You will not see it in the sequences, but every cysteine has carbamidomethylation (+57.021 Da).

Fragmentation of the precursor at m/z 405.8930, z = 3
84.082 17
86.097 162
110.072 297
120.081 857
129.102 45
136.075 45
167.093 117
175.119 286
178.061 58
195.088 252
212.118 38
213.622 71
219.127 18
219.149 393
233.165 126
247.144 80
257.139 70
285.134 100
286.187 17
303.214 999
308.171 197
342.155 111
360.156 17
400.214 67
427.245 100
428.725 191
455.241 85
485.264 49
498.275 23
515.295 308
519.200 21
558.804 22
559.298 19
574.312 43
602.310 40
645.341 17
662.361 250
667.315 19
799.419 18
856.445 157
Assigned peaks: 84.082 immonium K-NH3 | 86.097 immonium L/I | 110.072 immonium H | 120.081 immonium F | 167.093 int(GH-CO) | 175.119 y1+ | 195.088 int(GH) | 219.149 a2+ | 247.144 b2+ | 257.139 int(HF-CO) | 285.134 int(HF) | 286.187 y2-NH3+ | 303.214 y2+ | 308.171 int(IGH) | 342.155 int(GHF) | 360.156 int(FPD) | 400.214 y6++ | 428.725 y7++ | 455.241 int(FIGH) | 485.264 y8++ | 515.295 y4+ | 558.804 y9++ | 645.341 y5-NH3+ | 662.361 y5+ | 799.419 y6+ | 856.445 y7+
First choice: VFIGHFPDKR [confident]
Chemical formula: C58H86N16O13 | Monoisotopic mass: 1214.6560 Da | Precursor mass error: +0.9 ppm | From protein: phosphoenolpyruvate carboxykinase (GTP) (DPMN_174514, A0A9D4E6I1) | Protein positions: 237-246 | Species: Dreissena polymorpha | Observed mass: 1214.657 Da

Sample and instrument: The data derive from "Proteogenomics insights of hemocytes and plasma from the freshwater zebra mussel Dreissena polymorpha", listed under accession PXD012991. The biological material was derived from Dreissena polymorpha. Proteogenomic study of zebra mussel hemolymph combining RNA-seq-derived protein databases with shotgun proteomics to discover immune proteins in hemocytes and plasma. Four hemolymph-derived protein samples were analysed. Digestion was done with trypsin. MS instrument: Q Exactive.